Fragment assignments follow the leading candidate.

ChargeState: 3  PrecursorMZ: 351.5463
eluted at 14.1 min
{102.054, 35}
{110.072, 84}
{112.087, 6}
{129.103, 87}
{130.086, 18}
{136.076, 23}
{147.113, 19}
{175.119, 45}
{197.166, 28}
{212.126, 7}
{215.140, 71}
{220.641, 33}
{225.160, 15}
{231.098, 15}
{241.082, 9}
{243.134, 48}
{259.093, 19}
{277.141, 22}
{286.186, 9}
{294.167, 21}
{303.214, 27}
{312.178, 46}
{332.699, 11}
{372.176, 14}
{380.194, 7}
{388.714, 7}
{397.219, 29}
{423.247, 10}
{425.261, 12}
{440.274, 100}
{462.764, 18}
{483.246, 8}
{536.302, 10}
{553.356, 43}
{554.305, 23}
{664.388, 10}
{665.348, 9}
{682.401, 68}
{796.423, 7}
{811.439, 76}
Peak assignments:
ion	m/z
y1 +K	147.113
y2 +R	303.214
y3 +H	440.274
y3++	220.641
y4 +I	553.356
y5 +E	682.401
y6 +E	811.439
y7++ +L	462.764
y1-H2O	129.103
y1-NH3	130.086
y2-NH3	286.186
y3-NH3	423.247
y3-NH3++	212.126
y5-H2O	664.388
y5-H2O++	332.699
y6-H2O++	397.219
b2-NH3	225.160
b4-NH3	483.246
int LE-CO	215.140
int EE-CO	231.098
int EE-H2O	241.082
int LE	243.134
int EE	259.093
int HR	294.167
int LEE	372.176
int EIH	380.194
immonium E	102.054
immonium H	110.072
immonium R-NH3	112.087
Interpretation: KLEEIHRK (0.99)
Modifications: none
Chemical formula: C46H81N15O13
Share of listed intensity explained: 80%
Bond coverage: 7 of 7
Protein match: Peptidase M16C associated domain-containing protein (HMPREF9195_02076, A0AA87TE74)
Order taken from the database: none

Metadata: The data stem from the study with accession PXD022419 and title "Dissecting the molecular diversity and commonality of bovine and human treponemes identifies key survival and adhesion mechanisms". Conditions of this sample: material: cell pellet. Proteolytic enzyme: trypsin. The data come from Q Exactive.